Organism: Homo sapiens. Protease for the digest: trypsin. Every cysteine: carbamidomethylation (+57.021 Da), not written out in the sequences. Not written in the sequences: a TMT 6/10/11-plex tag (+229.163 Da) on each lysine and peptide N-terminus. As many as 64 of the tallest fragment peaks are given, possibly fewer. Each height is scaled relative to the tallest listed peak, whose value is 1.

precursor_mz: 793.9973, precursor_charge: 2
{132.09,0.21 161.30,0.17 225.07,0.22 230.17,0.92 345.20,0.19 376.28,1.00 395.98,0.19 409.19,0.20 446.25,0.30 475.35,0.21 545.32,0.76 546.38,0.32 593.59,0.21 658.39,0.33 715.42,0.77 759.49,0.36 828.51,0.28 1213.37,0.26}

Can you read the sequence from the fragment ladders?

The neutral mass calculated from the precursor m/z 793.9973 and charge 2+ is 1585.980 Da.

y series | from C-terminus | start H2O + H+ (19.018):
y1 376.28: +357.26 = K(+229.16)
y2 475.35: +99.07 = V
y3 546.38: +71.03 = A
y5 759.49: +213.11 = a gap that may be G + R, or N + V (this step gives no order)
Intact peptide (MH+) less the final y ion: 827.50 = a gap, left open

b series, N-terminal end first, starting from the mass of a proton (1.007):
b1 345.20: +344.19 = D with the terminal +229.16
b2 446.25: +101.05 = T
b3 545.32: +99.07 = V
b4 658.39: +113.07 = L/I
b5 715.42: +57.03 = G
b6 828.51: +113.09 = L/I

What the steps support is DTVLGL[gap 213.11]AVK; they leave the rest open. Read L as L or I.

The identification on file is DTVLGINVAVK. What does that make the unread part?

Gap 213.11 -> NV (213.111)
Calculated mass 1585.981 Da; observed 1585.980 Da.

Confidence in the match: 99%
Labelled peaks:
- whole tag, 230.17
- b1, 345.20
- y1, 376.28
- b2, 446.25
- y2, 475.35
- b3, 545.32
- y3, 546.38
- b4, 658.39
- b5, 715.42
- y5, 759.49
- b6, 828.51